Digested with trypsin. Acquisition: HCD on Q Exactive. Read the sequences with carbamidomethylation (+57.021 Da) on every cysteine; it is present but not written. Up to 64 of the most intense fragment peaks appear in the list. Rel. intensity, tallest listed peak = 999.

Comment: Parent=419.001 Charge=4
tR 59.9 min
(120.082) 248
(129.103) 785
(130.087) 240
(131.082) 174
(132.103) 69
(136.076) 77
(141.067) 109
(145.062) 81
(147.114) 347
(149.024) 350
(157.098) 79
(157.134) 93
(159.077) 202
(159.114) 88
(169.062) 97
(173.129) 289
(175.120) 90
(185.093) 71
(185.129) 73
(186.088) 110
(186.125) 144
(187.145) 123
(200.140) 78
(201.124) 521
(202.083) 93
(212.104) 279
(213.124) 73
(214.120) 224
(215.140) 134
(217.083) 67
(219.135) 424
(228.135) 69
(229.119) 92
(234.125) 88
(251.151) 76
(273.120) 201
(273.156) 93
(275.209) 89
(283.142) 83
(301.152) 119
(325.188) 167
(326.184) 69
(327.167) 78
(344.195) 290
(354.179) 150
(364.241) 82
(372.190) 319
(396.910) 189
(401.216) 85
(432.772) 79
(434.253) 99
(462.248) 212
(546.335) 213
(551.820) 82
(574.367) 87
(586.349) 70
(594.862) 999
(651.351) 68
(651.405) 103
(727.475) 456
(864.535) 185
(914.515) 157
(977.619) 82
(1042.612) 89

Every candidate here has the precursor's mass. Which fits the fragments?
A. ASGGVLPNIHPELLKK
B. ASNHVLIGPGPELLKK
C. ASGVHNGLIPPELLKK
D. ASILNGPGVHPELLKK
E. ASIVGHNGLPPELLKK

(A)
Matches (b and y ions) = 14 for A, 6 for B, 5 for C, 7 for D and 5 for E.

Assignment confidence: 99%
Ions assigned:
- 594.862: y10^2+
- 129.103: y1-H2O
- 727.475: y6
- 147.114: y1
- 372.190: b5
- 344.195: a5
- 130.087: y1-NH3
- 214.120: int(GGV)
- 546.335: y9^2+
- 462.248: int(PNIH)
- 159.077: b2
- 273.120: b4
- 396.910: y10^3+
- 864.535: y7
- 131.082: a2
- 325.188: int(LPN)
- 354.179: b5-H2O
- 301.152: int(SGGV)
- 141.067: b2-H2O
- 651.405: y11^2+
- 202.083: int(SGG)
- 275.209: y2
- 977.619: y8
- 364.241: y6^2+
- 432.772: y7^2+
- 586.349: y10-NH3^2+